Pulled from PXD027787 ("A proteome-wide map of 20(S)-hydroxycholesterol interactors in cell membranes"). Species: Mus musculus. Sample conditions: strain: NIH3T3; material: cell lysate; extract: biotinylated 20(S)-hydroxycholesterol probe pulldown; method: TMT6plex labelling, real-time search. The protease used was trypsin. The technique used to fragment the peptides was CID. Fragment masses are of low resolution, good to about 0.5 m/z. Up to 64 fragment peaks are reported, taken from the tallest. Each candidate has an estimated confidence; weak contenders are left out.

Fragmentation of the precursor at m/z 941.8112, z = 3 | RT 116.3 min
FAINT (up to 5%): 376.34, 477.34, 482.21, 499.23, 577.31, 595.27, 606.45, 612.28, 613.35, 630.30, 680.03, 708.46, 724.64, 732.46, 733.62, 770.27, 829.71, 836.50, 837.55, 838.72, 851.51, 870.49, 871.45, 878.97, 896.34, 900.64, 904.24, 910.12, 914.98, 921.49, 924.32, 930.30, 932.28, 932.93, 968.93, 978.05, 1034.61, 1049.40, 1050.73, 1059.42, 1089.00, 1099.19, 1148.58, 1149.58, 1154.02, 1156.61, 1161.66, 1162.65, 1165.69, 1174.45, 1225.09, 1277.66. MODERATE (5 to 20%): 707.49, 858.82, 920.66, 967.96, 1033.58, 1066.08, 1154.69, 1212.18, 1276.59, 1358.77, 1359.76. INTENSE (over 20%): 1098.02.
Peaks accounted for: y2 at 477.34 | b6-H2O at 612.28 | b6 at 630.30 | y4 at 707.49 | y4 iso1 at 708.46 | y5 at 870.49 | y5 iso1 at 871.45 | y6 at 1033.58 | y6 iso1 at 1034.61 | y14++ at 1098.02 | y7 at 1148.58 | y7 iso1 at 1149.58 | y9 at 1358.77
Top hit: NGTEDLPYAM[+15.9949]K[+229.1629]PIDYYTETK[+229.1629] [99%]
PTMs: oxidation on M10, a TMT 6/10/11-plex tag on K11 and a TMT 6/10/11-plex tag on K20 | Monoisotopic mass: 2822.4090 Da | Protein match: Sterol-4-alpha-carboxylate 3-dehydrogenase, decarboxylating (Nsdhl, Q9R1J0) | Taxon: Mus musculus | Stretches of unproven order: N1-L6, P7-K11, P12-I13, T17-E18, T19-K20